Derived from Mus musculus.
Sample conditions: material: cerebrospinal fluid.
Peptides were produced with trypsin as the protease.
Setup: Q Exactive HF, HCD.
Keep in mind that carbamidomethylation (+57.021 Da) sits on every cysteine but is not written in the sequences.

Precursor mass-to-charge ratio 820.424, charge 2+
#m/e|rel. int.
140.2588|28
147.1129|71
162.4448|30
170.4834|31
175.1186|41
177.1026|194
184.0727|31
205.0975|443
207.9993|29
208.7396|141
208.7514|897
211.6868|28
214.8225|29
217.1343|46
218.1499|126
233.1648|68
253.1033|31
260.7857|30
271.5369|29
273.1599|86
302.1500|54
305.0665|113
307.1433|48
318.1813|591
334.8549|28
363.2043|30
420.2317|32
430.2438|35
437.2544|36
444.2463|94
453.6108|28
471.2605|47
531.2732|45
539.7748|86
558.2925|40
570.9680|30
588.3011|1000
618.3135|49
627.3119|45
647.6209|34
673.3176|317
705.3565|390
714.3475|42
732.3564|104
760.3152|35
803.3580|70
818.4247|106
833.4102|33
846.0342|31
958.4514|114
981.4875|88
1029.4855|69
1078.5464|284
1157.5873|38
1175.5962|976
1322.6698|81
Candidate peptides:
1) GFLFPPYLSSSPEAK (99%)
Modified residues: none
Theoretical neutral mass: 1638.8294 Da
Backbone bonds with an ion: 11 of 14
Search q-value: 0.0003
Protein: Autotaxin (Enpp2, Q9R1E6)
Specificity: one end was not made by the enzyme
Order not fixed by the main ion series: G1-F2, L8-S9, P12-E13
Fragment ions: 588.3011 [y11^2] | 1175.5962 [y11] | 318.1813 [b3] | 205.0975 [b2] | 1078.5464 [y10] | 177.1026 [a2] | 218.1499 [y2] | 818.4247 [y8] | 444.2463 [y4] | 981.4875 [y9] | 539.7748 [y10^2] | 1322.6698 [y12] | 147.1129 [y1] | 618.3135 [y6] | 471.2605 [internal PPYL] | 531.2732 [y5] | 558.2925 [internal PPYLS] | 1157.5873 [y11-H2O]